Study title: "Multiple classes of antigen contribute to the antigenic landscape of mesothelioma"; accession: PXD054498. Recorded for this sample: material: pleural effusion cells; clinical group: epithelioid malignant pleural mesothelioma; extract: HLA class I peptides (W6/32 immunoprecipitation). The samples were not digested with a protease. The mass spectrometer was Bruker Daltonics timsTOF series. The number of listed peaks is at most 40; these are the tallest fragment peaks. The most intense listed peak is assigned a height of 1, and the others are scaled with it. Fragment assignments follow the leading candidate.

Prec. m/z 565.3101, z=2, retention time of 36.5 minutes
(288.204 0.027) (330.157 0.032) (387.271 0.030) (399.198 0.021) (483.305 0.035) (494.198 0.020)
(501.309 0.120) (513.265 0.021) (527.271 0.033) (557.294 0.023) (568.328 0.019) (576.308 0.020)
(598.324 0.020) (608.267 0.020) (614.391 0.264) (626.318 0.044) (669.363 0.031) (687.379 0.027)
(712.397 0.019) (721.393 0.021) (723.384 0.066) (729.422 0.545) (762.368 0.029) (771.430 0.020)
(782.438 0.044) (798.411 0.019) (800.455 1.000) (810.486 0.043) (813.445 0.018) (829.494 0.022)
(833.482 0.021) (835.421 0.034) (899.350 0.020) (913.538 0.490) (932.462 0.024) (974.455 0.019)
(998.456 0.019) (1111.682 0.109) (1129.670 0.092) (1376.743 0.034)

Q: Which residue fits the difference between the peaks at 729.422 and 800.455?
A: Gap of 71.033 observed, consistent with residue mass 71.037 for alanine (A).

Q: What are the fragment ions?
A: y2+ = 288.20, y3+ = 387.27, y4+ = 501.31, y5+ = 614.39, y6+ = 729.42, y7+ = 800.46, y8+ = 913.54, b3+ = 330.16, y4-H2O+ = 483.31, y6-NH3+ = 712.40, y7-H2O+ = 782.44

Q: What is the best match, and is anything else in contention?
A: SEIADLNVRI
Probability: 0.99